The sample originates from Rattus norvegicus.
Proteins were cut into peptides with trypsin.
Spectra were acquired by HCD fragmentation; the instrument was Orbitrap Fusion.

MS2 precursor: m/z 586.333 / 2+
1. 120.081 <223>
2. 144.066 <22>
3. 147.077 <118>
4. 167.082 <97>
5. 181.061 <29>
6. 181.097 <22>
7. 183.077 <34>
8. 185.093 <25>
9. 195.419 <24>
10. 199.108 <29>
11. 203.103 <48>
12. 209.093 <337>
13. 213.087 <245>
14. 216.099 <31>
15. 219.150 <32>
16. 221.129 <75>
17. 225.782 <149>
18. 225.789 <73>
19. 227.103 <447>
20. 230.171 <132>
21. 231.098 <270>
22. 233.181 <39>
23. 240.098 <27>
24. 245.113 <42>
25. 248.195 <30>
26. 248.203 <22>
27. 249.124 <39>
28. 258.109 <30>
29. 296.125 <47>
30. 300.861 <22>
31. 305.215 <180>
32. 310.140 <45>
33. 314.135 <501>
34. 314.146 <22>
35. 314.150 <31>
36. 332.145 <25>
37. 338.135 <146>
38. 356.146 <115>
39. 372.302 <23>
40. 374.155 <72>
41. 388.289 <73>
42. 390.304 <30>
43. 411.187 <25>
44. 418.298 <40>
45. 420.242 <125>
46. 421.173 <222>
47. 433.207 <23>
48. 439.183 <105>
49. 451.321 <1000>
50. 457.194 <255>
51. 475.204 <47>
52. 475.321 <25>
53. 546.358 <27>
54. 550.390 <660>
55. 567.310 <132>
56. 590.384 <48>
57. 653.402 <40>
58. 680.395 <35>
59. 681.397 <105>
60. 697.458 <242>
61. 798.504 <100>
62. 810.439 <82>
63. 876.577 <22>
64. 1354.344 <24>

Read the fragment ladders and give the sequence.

The precursor at m/z 586.333, charge 2+, has a neutral mass of 1170.651 Da.

y ladder as read from the C-terminus, with water plus a proton (19.018) as the base:
y1 451.321: +432.303 = K(+304.21)
y2 550.390: +99.069 = V
y3 697.458: +147.068 = F
y4 798.504: +101.046 = T
Mass difference, last y ion to MH+: 373.15 = residues not identified by this step

Reading from the N-terminal end, the b series starts at a proton (1.007):
b1 144.066: +143.059 = T with the terminal +42.01
b2 245.113: +101.047 = T
b3 374.155: +129.042 = E
b4 475.204: +101.049 = T
Gap between the last b ion and the whole peptide (MH+, less water): 678.44 = residues not identified by this step

Matched peptide: [+42.0106]-TTETFVK[+304.2071]. Calculated mass: 1170.646 Da.

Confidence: very high, 99%
Peak assignments: y1+ at 451.32, y2+ at 550.39, y3+ at 697.46, y4+ at 798.50, b1+ at 144.07, b2+ at 245.11, b3+ at 374.16, b4+ at 475.20, b2-H2O+ at 227.10, b3-H2O+ at 356.15, b4-H2O+ at 457.19, internal TE-CO at 203.10, internal TE-H2O at 213.09, internal TF-CO at 221.13, internal TE at 231.10, internal TF at 249.12, internal TET-H2O at 314.14, internal TET at 332.15, imm. F at 120.08, intact tag at 305.22